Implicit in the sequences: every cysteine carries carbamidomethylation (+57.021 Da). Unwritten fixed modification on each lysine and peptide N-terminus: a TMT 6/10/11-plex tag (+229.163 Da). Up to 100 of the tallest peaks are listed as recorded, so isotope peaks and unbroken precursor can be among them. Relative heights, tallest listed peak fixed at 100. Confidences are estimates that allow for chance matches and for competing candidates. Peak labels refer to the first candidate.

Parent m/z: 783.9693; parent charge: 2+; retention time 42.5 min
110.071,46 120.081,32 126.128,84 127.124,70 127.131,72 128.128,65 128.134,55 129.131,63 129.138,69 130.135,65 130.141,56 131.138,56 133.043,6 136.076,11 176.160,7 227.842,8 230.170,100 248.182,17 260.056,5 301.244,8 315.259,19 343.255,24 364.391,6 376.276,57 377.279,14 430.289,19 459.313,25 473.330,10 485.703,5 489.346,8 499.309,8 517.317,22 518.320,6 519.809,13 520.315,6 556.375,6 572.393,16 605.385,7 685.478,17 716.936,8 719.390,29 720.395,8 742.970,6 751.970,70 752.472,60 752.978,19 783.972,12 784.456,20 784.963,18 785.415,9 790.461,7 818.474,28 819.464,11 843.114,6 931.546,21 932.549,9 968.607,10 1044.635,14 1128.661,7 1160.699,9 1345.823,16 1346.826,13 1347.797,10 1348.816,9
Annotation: tag reporter 126.128, tag reporter 127.124, tag reporter 127.131, tag reporter 128.128, tag reporter 128.134, tag reporter 129.131, tag reporter 129.138, tag reporter 130.135, tag reporter 130.141, tag reporter 131.138, tag ion 230.170, a1 315.259, b1 343.255, y1 376.276, y1 isotope 377.279, b2 430.289, y2-CH4SO 459.313, b3-H2O 499.309, b3 517.317, b3 isotope 518.320, y4-CH4SO 685.478, b4 719.390, b4 isotope 720.395, p-CH4SO++ 751.970, p-CH4SO++ isotope 752.472, p-CH4SO++ 2nd isotope 752.978, p++ 783.972, a5 790.461, b5 818.474, b6 931.546, b6 isotope 932.549, b7 1044.635
Candidate sequences:
1. LSSW[Oxidation]VLLM[Oxidation]K - 90%
PTMs: oxidation on W4 and oxidation on M8
Monoisotopic mass: 1565.9257 Da
Share of listed intensity explained: 77%
Cleavages seen: 8 of 8
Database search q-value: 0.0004
Neutral mass: 1565.924 Da
Residues whose order the peaks leave open: none

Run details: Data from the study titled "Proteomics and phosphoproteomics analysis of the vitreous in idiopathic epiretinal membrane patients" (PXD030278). Sample from Homo sapiens. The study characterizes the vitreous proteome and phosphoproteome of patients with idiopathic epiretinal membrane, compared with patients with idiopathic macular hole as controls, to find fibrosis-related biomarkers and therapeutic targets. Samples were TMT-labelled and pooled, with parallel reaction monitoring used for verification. Recorded for this sample: material: vitreous humor. Enzyme: trypsin. The mass spectrometer used was Orbitrap Exploris 480, with HCD as the fragmentation method.